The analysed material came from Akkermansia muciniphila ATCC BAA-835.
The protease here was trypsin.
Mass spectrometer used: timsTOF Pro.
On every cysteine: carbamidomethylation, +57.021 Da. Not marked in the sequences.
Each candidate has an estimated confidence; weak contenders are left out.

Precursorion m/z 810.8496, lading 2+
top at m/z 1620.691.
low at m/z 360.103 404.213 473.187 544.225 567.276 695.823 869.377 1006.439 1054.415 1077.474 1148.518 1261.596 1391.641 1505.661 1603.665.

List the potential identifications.
DDEIAAHCAAYEQK (confidence 99%)

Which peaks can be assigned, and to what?
1620.691  parent
360.103  b3
1148.518  y10
544.225  b5
567.276  y4
1006.439  y8
473.187  b4
1505.661  y13
1077.474  y9
1261.596  y11
695.823  y12++
869.377  y7
1054.415  b10
404.213  y3